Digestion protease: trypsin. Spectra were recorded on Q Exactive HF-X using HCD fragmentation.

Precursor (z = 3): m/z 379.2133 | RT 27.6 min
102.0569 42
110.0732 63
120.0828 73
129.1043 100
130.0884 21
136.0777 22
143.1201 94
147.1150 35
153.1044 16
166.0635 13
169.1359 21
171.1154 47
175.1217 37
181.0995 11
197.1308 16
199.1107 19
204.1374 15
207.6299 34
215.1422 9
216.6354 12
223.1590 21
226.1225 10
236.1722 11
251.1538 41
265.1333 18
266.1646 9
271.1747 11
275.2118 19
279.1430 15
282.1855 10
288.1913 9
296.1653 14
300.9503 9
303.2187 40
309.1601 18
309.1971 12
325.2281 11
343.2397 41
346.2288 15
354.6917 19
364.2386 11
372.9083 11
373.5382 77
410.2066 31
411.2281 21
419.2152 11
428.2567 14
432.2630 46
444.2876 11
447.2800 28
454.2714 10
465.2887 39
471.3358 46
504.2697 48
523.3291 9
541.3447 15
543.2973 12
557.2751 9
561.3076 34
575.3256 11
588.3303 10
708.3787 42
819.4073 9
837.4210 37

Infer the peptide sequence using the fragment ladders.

The 3+ precursor at m/z 379.2133 corresponds to a neutral mass of 1134.618 Da.

y series read C-terminus first; origin at water plus a proton (19.018):
y1 175.1217: +156.1039 = R
y2 303.2187: +128.0970 = K
y3 432.2630: +129.0443 = E
y4 561.3076: +129.0446 = E
y5 708.3787: +147.0711 = F
y6 837.4210: +129.0423 = E
From the end of the y ladder to the whole peptide (MH+): 298.20 = an unassigned stretch

With a proton (1.007) as the starting point, the b ladder from the N-terminus reads:
b(n) 428.2567: +427.2494 = an unassigned stretch
b(n) 575.3256: +147.0689 = F

The steps fix [298.20]EFEEKR, where a mass stands for residues that they leave open.

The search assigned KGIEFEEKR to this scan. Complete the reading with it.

298.20 = KGI (calculated 298.200)
Total: 1134.603 Da calculated, 1134.618 Da from the precursor.

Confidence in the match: 99%
Interpreted peaks: E immonium 102.0569, F immonium 120.0828, y1+ 175.1217, y3-H2O++ 207.6299, y3++ 216.6354, b3-NH3+ 282.1855, y2+ 303.2187, y5++ 354.6917, parent-NH3+++ 373.5382, y6-H2O++ 410.2066, b4-NH3+ 411.2281, y6++ 419.2152, b4+ 428.2567, y3+ 432.2630, y8++ 504.2697, y4-H2O+ 543.2973, y4+ 561.3076, b5+ 575.3256, y5+ 708.3787, y6-H2O+ 819.4073, y6+ 837.4210